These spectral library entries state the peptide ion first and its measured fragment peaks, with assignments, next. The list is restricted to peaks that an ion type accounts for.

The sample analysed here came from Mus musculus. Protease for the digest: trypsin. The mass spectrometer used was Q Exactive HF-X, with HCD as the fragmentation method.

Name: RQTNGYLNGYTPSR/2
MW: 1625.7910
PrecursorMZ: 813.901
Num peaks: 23
136.08 6 immonium Y
157.11 11 y1-H2O
175.12 13 y1
342.18 23 y3-NH3
359.20 9 y3
389.18 26 y7-NH3(2+)
443.23 4 y4-NH3
460.25 3 y4
680.34 4 y6
720.34 5 b6
794.38 4 y7
804.90 22 parent-H2O(2+)
805.39 100 parent-NH3(2+)
833.42 4 b7
1053.49 4 y9-NH3
1127.56 4 y10
1139.56 4 a10
1167.55 7 b10
1224.57 4 y11-NH3
1268.59 13 b11
1452.69 4 b13
1453.70 4 b13 isotope
1470.68 9 y13
Estimated probability: 99%

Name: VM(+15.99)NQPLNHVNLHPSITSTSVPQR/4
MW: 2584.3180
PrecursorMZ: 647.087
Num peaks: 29
183.11 20 b2-CH4SO
185.09 17 int(PS)
200.62 13 y3(2+)
201.12 19 int(SI)
243.11 11 int(NQ)
247.11 35 b2
383.20 13 y3-NH3
390.14 10 int(M(+15.99)NQ)
400.23 100 y3
489.21 15 b4
499.30 14 y4
586.33 45 y5
586.82 23 y11(2+)
587.32 24 y11(2+) isotope
687.37 40 y6
699.71 20 y19(3+)
700.04 34 y19(3+) isotope
774.41 63 y7
780.40 11 y21(3+)
818.43 13 y15(2+)
829.42 10 y22(3+)
847.43 10 b15-NH3(2+)
875.46 79 y8
886.97 12 y16(2+)
988.54 28 y9
1035.50 11 b19-NH3(2+)
1049.07 37 y19(2+)
1075.58 18 y10
1172.62 59 y11
Estimated probability: 99%

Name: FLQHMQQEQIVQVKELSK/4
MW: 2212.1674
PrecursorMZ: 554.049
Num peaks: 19
233.16 100 a2
234.14 20 y2
261.16 16 b2
341.22 25 int(QIV)
347.23 13 y3
407.74 14 y7-NH3(2+)
465.78 23 y8(2+)
476.27 23 y4
522.32 15 y9(2+)
577.84 20 y10-NH3(2+)
604.37 37 y5
657.32 14 b5
703.44 33 y6
706.39 18 y12-NH3(2+)
785.38 16 b6
814.46 28 y7-NH3
831.48 81 y7
904.48 25 y15-NH3(2+)
930.56 56 y8
Estimated probability: 99%

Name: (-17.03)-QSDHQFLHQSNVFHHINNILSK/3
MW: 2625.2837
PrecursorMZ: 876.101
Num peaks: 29
234.14 100 y2
347.23 50 y3
423.16 30 a4
451.16 39 b4
538.30 29 y9(2+)
579.22 71 b5
653.29 62 b11(2+)
688.39 39 y6
702.81 46 b12(2+)
726.28 56 b6
801.48 31 y7
817.42 25 y14-NH3(2+)
839.37 51 b7
844.88 37 b14(2+)
870.10 32 parent-H2O(3+)
870.43 59 parent-NH3(3+)
894.46 49 y15(2+)
913.42 40 b15(2+)
938.56 72 y8
951.01 25 y16(2+)
969.95 31 b16(2+)
976.43 38 b8
1024.55 46 y17(2+)
1075.59 39 y9
1084.01 62 b18(2+)
1140.54 55 b19(2+)
1197.07 32 b20(2+)
1232.09 24 b21-NH3(2+)
1551.68 31 b13
Estimated probability: 99%